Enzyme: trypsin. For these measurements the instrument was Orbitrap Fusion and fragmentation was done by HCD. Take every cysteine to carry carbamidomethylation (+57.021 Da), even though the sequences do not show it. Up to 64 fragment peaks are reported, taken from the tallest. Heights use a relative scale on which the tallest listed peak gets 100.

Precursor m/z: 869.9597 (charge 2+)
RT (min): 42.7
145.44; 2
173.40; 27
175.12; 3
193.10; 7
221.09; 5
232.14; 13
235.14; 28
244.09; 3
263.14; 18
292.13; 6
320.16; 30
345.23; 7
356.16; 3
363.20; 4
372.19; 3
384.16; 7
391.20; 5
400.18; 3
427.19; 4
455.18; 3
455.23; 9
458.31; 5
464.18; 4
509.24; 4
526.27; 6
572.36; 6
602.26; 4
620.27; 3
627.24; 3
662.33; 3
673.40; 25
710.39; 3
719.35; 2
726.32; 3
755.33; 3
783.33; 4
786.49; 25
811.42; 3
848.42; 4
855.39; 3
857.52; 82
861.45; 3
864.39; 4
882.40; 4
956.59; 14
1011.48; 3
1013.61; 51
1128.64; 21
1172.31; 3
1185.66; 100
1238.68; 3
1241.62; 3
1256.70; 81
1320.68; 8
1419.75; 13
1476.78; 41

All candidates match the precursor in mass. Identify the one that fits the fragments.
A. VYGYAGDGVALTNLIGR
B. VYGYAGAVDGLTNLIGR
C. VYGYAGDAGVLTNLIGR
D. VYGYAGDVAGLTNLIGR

A (VYGYAGDGVALTNLIGR). Series b and y, matched ions: 21 for A, 15 for B, 17 for C and 17 for D.

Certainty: very high, 99%
Peaks accounted for:
y12: 1185.66
y8: 857.52
y13: 1256.70
y10: 1013.61
y15: 1476.78
b3: 320.16
a2: 235.14
y7: 786.49
y6: 673.40
y11: 1128.64
b2: 263.14
y9: 956.59
y14: 1419.75
y2: 232.14
int. YGY: 384.16
y3: 345.23
int. YG-CO: 193.10
int. GYA: 292.13
y5: 572.36
y4: 458.31
int. YG: 221.09
b8: 783.33
b9-H2O: 864.39
b9: 882.40
precursor-NH3 2+: 861.45
y14 2+: 710.39
y16-H2O 2+: 811.42
y13-H2O: 1238.68
a8: 755.33
y1: 175.12
int. AGD: 244.09
b7: 726.32